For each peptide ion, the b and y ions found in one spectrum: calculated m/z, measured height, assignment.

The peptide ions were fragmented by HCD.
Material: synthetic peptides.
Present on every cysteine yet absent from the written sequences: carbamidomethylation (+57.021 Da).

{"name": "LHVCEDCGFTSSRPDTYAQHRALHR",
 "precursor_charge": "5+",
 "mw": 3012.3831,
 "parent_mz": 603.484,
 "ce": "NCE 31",
 "peak_list": [[175.119, 114, "y(1)"], [251.150, 104, "b(2)"], [320.150, 23, "b(5)²⁺"], [350.219, 82, "b(3)"], [377.663, 56, "b(6)²⁺"], [496.299, 23, "y(4)"], [510.249, 65, "b(4)"], [569.964, 94, "y(14)³⁺"], [598.975, 357, "y(15)³⁺"], [626.837, 63, "y(10)²⁺"], [632.658, 999, "y(16)³⁺"], [639.292, 76, "b(5)"], [681.680, 291, "y(17)³⁺"], [700.688, 603, "y(18)³⁺"], [732.876, 44, "y(12)²⁺"], [754.031, 94, "y(19)³⁺"], [754.319, 174, "b(6)"], [792.373, 41, "y(20)³⁺"], [914.349, 24, "b(7)"], [971.371, 117, "b(8)"]]}

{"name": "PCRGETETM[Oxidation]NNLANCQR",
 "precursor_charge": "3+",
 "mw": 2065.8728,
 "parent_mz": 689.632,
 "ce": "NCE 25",
 "peak_list": [[175.119, 66, "y(1)"], [258.091, 9, "b(2)"], [289.129, 14, "y(4)²⁺"], [303.178, 57, "y(2)"], [324.648, 18, "y(5)²⁺"], [351.155, 10, "b(6)²⁺"], [381.190, 36, "y(6)²⁺"], [414.192, 30, "b(3)"], [415.677, 51, "b(7)²⁺"], [438.211, 41, "y(7)²⁺"], [463.208, 117, "y(3)"], [466.201, 76, "b(8)²⁺"], [495.233, 31, "y(8)²⁺"], [539.718, 168, "b(9)²⁺"], [568.750, 50, "y(9)²⁺"], [577.251, 404, "y(4)"], [596.740, 169, "b(10)²⁺"], [600.256, 64, "b(5)"], [619.274, 68, "y(10)²⁺"], [648.288, 999, "y(5)"], [653.761, 522, "b(11)²⁺"], [701.304, 109, "b(6)"], [710.303, 440, "b(12)²⁺"], [745.822, 86, "b(13)²⁺"], [761.372, 331, "y(6)"], [802.843, 41, "b(14)²⁺"], [830.346, 129, "b(7)"], [875.415, 122, "y(7)"], [882.859, 11, "b(15)²⁺"], [931.394, 58, "b(8)"], [946.888, 14, "b(16)²⁺"], [989.458, 136, "y(8)"], [1078.429, 55, "b(9)"], [1136.494, 15, "y(9)"], [1192.472, 20, "b(10)"], [1306.515, 18, "b(11)"]]}

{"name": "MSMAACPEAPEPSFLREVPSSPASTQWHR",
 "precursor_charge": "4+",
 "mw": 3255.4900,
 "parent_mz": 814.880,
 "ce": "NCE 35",
 "peak_list": [[175.119, 446, "y(1)"], [219.080, 206, "b(2)"], [350.120, 190, "b(3)"], [421.157, 143, "b(4)"], [491.746, 201, "y(8)²⁺"], [498.257, 123, "y(3)"], [626.316, 62, "y(4)"], [627.305, 94, "y(11)²⁺"], [727.363, 145, "y(5)"], [885.433, 149, "y(7)"], [922.442, 77, "y(24)³⁺"], [982.485, 218, "y(8)"], [993.003, 67, "y(17)²⁺"], [1041.529, 839, "y(18)²⁺"], [1069.517, 83, "y(9)"], [1106.051, 113, "y(19)²⁺"], [1154.577, 999, "y(20)²⁺"], [1156.549, 133, "y(10)"], [1190.096, 299, "y(21)²⁺"], [1253.602, 216, "y(11)"], [1254.617, 315, "y(22)²⁺"], [1303.143, 119, "y(23)²⁺"]]}

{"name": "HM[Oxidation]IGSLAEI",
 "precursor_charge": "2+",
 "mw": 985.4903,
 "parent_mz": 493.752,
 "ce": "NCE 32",
 "peak_list": [[132.102, 999, "y(1)"], [261.145, 44, "y(2)"], [285.102, 401, "b(2)"], [398.186, 116, "b(3)"], [455.207, 77, "b(4)"], [542.239, 416, "b(5)"], [655.323, 640, "b(6)"], [726.360, 759, "b(7)"], [855.403, 426, "b(8)"]]}

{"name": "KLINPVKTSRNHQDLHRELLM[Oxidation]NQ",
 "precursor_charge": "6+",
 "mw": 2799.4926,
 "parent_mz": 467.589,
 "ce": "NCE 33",
 "peak_list": [[147.076, 689, "y(1)"], [242.186, 224, "b(2)"], [261.119, 95, "y(2)"], [283.687, 40, "b(5)²⁺"], [355.270, 268, "b(3)"], [379.908, 43, "b(10)³⁺"], [463.609, 104, "b(12)³⁺"], [469.313, 898, "b(4)"], [491.308, 79, "b(9)²⁺"], [506.295, 197, "b(13)³⁺"], [544.637, 999, "b(14)³⁺"], [566.366, 242, "b(5)"], [694.910, 89, "b(12)²⁺"], [723.066, 266, "b(18)³⁺"], [760.761, 813, "b(19)³⁺"], [798.456, 355, "b(20)³⁺"], [816.452, 112, "b(14)²⁺"]]}

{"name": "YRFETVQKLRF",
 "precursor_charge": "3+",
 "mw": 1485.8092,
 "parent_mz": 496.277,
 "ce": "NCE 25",
 "peak_list": [[166.086, 112, "y(1)"], [282.187, 91, "y(4)²⁺"], [298.645, 40, "b(4)²⁺"], [320.172, 35, "b(2)"], [322.187, 84, "y(2)"], [346.216, 159, "y(5)²⁺"], [349.169, 186, "b(5)²⁺"], [395.750, 97, "y(6)²⁺"], [398.703, 76, "b(6)²⁺"], [435.271, 587, "y(3)"], [446.274, 320, "y(7)²⁺"], [462.732, 38, "b(7)²⁺"], [510.795, 27, "y(8)²⁺"], [563.366, 897, "y(4)"], [583.322, 51, "b(9)²⁺"], [584.330, 114, "y(9)²⁺"], [596.283, 348, "b(4)"], [661.372, 46, "b(10)²⁺"], [662.380, 20, "y(10)²⁺"], [691.425, 999, "y(5)"], [697.330, 859, "b(5)"], [790.493, 56, "y(6)"], [796.399, 539, "b(6)"], [924.457, 205, "b(7)"]]}

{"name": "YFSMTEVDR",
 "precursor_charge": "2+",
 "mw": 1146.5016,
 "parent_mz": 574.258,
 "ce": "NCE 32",
 "peak_list": [[175.119, 129, "y(1)"], [290.146, 19, "y(2)"], [311.139, 132, "b(2)"], [389.214, 59, "y(3)"], [398.171, 58, "b(3)"], [419.192, 4, "y(7)²⁺"], [518.257, 70, "y(4)"], [619.305, 228, "y(5)"], [750.345, 163, "y(6)"], [837.377, 999, "y(7)"], [984.445, 155, "y(8)"]]}

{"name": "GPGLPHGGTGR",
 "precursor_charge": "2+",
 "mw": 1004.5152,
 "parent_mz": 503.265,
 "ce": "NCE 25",
 "peak_list": [[155.081, 18, "b(2)"], [175.119, 10, "y(1)"], [212.103, 116, "b(3)"], [232.140, 4, "y(2)"], [292.649, 18, "y(6)²⁺"], [325.187, 262, "b(4)"], [341.175, 285, "y(7)²⁺"], [390.210, 10, "y(4)"], [397.717, 41, "y(8)²⁺"], [422.240, 20, "b(5)"], [426.228, 45, "y(9)²⁺"], [447.231, 59, "y(5)"], [474.754, 41, "y(10)²⁺"], [559.299, 33, "b(6)"], [584.290, 41, "y(6)"], [616.320, 10, "b(7)"], [681.343, 999, "y(7)"], [774.389, 11, "b(9)"], [794.427, 5, "y(8)"], [831.411, 3, "b(10)"], [851.448, 37, "y(9)"]]}

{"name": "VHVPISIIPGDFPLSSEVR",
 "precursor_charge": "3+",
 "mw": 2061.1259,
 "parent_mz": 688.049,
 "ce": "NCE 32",
 "peak_list": [[175.119, 48, "y(1)"], [217.132, 8, "b(4)²⁺"], [237.135, 257, "b(2)"], [274.187, 119, "y(2)"], [317.190, 17, "b(6)²⁺"], [336.203, 630, "b(3)"], [373.732, 10, "b(7)²⁺"], [394.219, 185, "y(7)²⁺"], [403.230, 13, "y(3)"], [467.753, 43, "y(8)²⁺"], [478.800, 3, "b(9)²⁺"], [490.262, 64, "y(4)"], [525.267, 5, "y(9)²⁺"], [546.340, 61, "b(5)"], [577.294, 217, "y(5)"], [602.304, 664, "y(11)²⁺"], [633.372, 184, "b(6)"], [658.846, 37, "y(12)²⁺"], [690.378, 146, "y(6)"], [746.456, 428, "b(7)"], [787.431, 999, "y(7)"], [859.540, 313, "b(8)"], [934.499, 269, "y(8)"], [1049.526, 102, "y(9)"], [1106.548, 183, "y(10)"], [1128.641, 37, "b(11)"], [1203.600, 814, "y(11)"], [1275.710, 31, "b(12)"], [1316.684, 7, "y(12)"]]}

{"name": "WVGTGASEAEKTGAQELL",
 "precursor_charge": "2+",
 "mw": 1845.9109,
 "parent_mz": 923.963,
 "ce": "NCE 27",
 "peak_list": [[132.102, 104, "y(1)"], [245.186, 252, "y(2)"], [286.155, 986, "b(2)"], [343.176, 259, "b(3)"], [374.229, 66, "y(3)"], [444.224, 195, "b(4)"], [502.287, 64, "y(4)"], [572.283, 222, "b(6)"], [673.323, 70, "b(14)²⁺"], [731.393, 135, "y(7)"], [737.352, 105, "b(15)²⁺"], [781.389, 149, "y(16)²⁺"], [788.357, 129, "b(8)"], [801.873, 680, "b(16)²⁺"], [858.415, 570, "b(17)²⁺"], [859.488, 379, "y(8)"], [1059.568, 406, "y(10)"], [1116.532, 143, "b(11)"], [1188.611, 366, "y(11)"], [1217.580, 109, "b(12)"], [1274.601, 86, "b(13)"], [1275.643, 687, "y(12)"], [1345.638, 185, "b(14)"], [1346.680, 254, "y(13)"], [1403.701, 578, "y(14)"], [1473.697, 115, "b(15)"], [1504.749, 164, "y(15)"], [1561.770, 999, "y(16)"]]}